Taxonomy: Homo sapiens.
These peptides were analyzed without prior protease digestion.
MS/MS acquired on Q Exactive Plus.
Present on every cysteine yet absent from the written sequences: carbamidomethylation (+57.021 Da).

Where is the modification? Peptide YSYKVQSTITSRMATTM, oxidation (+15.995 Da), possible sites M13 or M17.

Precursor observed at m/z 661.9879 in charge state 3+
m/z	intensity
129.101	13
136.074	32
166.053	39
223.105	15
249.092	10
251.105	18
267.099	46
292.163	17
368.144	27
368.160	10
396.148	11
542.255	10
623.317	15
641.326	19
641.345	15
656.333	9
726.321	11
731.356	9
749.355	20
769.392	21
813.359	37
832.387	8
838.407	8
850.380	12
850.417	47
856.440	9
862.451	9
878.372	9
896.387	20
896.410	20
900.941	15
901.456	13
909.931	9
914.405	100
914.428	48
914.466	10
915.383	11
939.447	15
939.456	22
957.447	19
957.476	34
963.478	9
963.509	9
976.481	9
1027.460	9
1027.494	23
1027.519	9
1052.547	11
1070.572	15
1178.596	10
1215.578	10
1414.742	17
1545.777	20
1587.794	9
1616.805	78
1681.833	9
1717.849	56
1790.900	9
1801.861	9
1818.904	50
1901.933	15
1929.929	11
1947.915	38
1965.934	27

Position of the modification: M17. Written out: YSYKVQSTITSRMATTM(ox). b14 at 1616.805, b15 at 1717.849 and b16 at 1818.904 can be matched with the modification on M17, but not with it on M13.

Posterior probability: 0.99
Fragment assignments: imm. Y (136.074); y1 (166.053); a2 (223.105); y2-H2O (249.092); b2 (251.105); y2 (267.099); int YK (292.163); y3 (368.144); b3-H2O (396.148); b4 (542.255); b5-H2O (623.317); b5 (641.326); y6 (726.321); y7-CH4SO (749.355); b6 (769.392); y7 (813.359); b7-H2O (838.407); b15-H2O 2+ (850.417); y8-H2O (896.387); b16-H2O 2+ (900.941); b16-NH3 2+ (901.456); y8 (914.405); b8-H2O (939.456); b8 (957.476); y9 (1027.494); b9-H2O (1052.547); b9 (1070.572); y11 (1215.578); b12 (1414.742); b13 (1545.777); b14 (1616.805); b15 (1717.849); a16 (1790.900); b16-NH3 (1801.861); b16 (1818.904)